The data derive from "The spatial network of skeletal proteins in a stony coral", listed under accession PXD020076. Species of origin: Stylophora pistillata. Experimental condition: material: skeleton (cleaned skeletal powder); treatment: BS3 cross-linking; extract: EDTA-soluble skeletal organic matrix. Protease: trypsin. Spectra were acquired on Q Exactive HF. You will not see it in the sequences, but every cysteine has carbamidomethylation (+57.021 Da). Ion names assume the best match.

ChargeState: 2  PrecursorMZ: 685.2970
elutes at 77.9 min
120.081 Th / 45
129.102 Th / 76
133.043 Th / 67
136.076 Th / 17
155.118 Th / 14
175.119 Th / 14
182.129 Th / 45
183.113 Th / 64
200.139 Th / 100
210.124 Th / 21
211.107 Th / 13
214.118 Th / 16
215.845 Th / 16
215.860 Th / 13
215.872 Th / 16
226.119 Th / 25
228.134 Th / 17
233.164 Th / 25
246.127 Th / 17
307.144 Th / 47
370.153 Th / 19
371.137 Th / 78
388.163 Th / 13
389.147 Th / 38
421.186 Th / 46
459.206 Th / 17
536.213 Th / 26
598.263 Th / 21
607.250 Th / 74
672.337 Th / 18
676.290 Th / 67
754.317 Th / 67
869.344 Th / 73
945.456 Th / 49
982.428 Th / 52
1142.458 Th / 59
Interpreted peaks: {"307.14": "y2 +CK", "421.19": "y3 +N", "536.21": "y4 +D", "607.25": "y5 +A", "754.32": "y6 +F", "869.34": "y7 +D", "982.43": "y8 +L", "1142.46": "y9 +C", "228.13": "b2 +QV", "388.16": "b3 +C", "129.10": "y1-H2O", "210.12": "b2-H2O", "211.11": "b2-NH3", "370.15": "b3-H2O", "371.14": "b3-NH3", "598.26": "b5-H2O", "200.14": "a2", "676.29": "precursor-H2O(2+)", "389.15": "int CLD", "120.08": "F immonium", "133.04": "C(cam) immonium"}
Sequences that fit:
- QVCLDFADNCK (confidence 0.99)
Elemental formula: C56H88N16O20S2
Mass error: -0.6 ppm
Matched intensity: 74%
Cleavages seen: 8 of 10
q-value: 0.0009
Stretches of unproven order: Q1-V2, C10-K11